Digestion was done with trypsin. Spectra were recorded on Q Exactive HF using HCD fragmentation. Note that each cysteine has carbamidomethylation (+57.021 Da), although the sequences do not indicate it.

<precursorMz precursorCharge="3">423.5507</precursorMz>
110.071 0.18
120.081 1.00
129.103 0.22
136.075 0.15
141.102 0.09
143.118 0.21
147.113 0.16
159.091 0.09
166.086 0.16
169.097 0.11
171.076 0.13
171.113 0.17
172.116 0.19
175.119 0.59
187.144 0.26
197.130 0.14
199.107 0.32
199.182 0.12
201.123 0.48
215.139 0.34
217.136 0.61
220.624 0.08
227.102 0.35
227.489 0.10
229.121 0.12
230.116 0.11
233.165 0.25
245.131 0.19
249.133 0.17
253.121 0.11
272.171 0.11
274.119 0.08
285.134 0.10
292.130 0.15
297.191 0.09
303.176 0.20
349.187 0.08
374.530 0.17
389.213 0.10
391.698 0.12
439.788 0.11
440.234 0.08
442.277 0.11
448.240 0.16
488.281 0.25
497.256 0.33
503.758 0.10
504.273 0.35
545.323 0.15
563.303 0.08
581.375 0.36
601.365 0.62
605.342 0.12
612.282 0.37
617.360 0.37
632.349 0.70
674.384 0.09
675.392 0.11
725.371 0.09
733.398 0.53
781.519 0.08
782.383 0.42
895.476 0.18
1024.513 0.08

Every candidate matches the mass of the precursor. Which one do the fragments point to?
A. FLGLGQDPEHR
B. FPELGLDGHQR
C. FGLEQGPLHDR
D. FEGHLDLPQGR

B (FPELGLDGHQR). Looking at matched b and y ions, we get 2 for A, 14 for B, 1 for C and 1 for D.

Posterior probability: 0.99
Assigned peaks:
y1+: 175.119
y2+: 303.176
y3+: 440.234
y3++: 220.624
y4+: 497.256
y4++: 249.133
y5+: 612.282
y6+: 725.371
y7+: 782.383
y7++: 391.698
y8+: 895.476
y8++: 448.240
y9+: 1024.513
y10+++: 374.530
b2+: 245.131
y9-H2O++: 503.758
a2+: 217.136
imm H: 110.071
imm F: 120.081